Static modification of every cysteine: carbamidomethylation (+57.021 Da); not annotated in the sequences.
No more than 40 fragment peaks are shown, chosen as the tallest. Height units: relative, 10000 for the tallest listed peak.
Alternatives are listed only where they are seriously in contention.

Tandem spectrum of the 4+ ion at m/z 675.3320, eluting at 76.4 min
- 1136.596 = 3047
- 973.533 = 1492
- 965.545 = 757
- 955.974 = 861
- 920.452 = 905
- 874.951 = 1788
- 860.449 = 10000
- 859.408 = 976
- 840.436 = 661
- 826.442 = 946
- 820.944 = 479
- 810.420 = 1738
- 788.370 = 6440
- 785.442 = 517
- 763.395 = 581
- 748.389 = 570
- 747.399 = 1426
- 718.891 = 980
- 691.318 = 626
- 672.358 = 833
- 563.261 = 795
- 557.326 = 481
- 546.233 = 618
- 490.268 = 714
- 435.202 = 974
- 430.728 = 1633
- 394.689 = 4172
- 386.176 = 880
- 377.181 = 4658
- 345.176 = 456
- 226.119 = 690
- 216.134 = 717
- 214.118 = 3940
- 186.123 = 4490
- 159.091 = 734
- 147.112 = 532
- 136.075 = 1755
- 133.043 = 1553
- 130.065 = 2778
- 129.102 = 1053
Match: SKEIVDISGLTHGVGWCAPQQGACK
Reliability: confident
PTMs: only the fixed ones; Formula: C115H184N34O37S2; Monoisotopic mass: 2697.3003 Da; Precursor error: -0.5 ppm; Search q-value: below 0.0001
Labelled peaks:
129.102 → y1-H2O
133.043 → immonium C(cam)
147.112 → y1
159.091 → immonium W
216.134 → b2
345.176 → b3
386.176 → y7-NH3++
394.689 → y7++
435.202 → y4
546.233 → y5-NH3
557.326 → b5
563.261 → y5
672.358 → b6
691.318 → y6
718.891 → b14++
747.399 → b15++
785.442 → b7
788.370 → y7
840.436 → b16++
859.408 → y8
920.452 → b17++
955.974 → b18++
Probably co-isolated: NVYLPPFEAATK, 2+, precursor 675.36. Ions: b2 214.118, b3 377.181, b4 490.268, y7 763.395, y8 860.449, y9 973.533, y10 1136.596

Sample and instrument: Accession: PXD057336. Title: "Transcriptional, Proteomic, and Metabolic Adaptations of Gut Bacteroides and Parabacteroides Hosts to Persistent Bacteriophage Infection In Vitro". Digestion enzyme: trypsin. How were the spectra acquired? On Orbitrap Exploris 480, using HCD.